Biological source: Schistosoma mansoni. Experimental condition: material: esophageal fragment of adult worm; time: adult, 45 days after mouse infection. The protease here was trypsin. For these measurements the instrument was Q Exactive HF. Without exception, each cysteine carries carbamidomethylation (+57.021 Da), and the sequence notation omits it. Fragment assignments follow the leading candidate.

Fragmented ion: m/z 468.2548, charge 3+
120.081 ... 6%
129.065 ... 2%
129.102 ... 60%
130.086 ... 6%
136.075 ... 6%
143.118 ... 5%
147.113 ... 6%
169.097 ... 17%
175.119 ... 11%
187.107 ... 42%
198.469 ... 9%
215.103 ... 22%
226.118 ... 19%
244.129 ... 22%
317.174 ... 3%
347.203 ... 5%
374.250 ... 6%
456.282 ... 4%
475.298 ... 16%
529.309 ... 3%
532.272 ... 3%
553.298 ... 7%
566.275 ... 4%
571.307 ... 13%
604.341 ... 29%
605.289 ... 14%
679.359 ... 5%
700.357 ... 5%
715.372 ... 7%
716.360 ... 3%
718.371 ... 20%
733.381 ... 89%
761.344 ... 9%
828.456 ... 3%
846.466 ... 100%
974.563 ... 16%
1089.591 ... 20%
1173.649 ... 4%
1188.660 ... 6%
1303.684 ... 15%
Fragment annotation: 147.113: y_1 +K; 374.250: y_3 +AR; 475.298: y_4 +T; 604.341: y_5 +E; 733.381: y_6 +E; 846.466: y_7 +L; 974.563: y_8 +K; 1089.591: y_9 +D; 1188.660: y_10 +V; 1303.684: y_11 +D; 215.103: b_2 +VD; 129.102: y_1-H2O; 130.086: y_1-NH3; 715.372: y_6-H2O; 716.360: y_6-NH3; 828.456: y_7-H2O; 187.107: a_2; 244.129: int. DK; 456.282: int. VDKL
Proposed sequence: VDVDKLEETARK - 0.99
Molecular formula: C59H103N17O22
Precursor error: -2.7 ppm
Matched intensity: 74%
Bonds covered: 10 of 11
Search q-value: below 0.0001
Protein match: Thioredoxin (Q8T9N5)
Position in protein: 58-69
Taxon: Schistosoma mansoni
Precursor neutral mass: 1401.743 Da
Stretches of unproven order: A10-R11